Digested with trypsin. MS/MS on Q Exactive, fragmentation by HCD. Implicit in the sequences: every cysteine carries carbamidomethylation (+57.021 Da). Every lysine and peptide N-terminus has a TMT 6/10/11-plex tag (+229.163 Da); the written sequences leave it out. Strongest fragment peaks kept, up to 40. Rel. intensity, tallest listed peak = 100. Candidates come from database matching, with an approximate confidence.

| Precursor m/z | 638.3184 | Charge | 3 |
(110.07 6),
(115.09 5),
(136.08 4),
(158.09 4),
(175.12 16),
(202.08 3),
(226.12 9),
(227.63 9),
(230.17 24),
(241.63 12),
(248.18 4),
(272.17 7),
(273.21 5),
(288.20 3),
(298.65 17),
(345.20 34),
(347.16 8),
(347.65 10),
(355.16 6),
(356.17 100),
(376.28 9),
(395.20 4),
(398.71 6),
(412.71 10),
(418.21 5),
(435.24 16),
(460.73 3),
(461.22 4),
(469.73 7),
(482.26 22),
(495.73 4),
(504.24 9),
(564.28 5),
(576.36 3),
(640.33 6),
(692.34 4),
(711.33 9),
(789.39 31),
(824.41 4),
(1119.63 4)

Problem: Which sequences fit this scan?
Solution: N[Deamidated]HNDLNSVPQEPYR [very strong, 99%]

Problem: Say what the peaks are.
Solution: 175.12 is y1+ | 435.24 is y3+ | 564.28 is y4+ | 692.34 is y5+ | 789.39 is y6+ | 395.20 is y6++ | 345.20 is b1+ | 482.26 is b2+ | 241.63 is b2++ | 298.65 is b3++ | 711.33 is b4+ | 356.17 is b4++ | 824.41 is b5+ | 412.71 is b5++ | 469.73 is b6++ | 158.09 is y1-NH3+ | 418.21 is y3-NH3+ | 347.16 is b4-H2O++ | 347.65 is b4-NH3++ | 460.73 is b6-H2O++ | 504.24 is b7-H2O++ | 202.08 is int(NS) | 226.12 is int(PQ) | 355.16 is int(PQE) | 110.07 is H immonium | 136.08 is Y immonium | 230.17 is cleaved tag

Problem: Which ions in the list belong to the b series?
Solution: b1, b2, b3, b4, b5 and b6.

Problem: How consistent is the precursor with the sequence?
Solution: The theoretical m/z is 638.3165, which gives an error of +2.9 ppm.

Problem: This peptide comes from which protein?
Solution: Lysosomal alpha-glucosidase (Gaa, P70699), residues 673 to 686.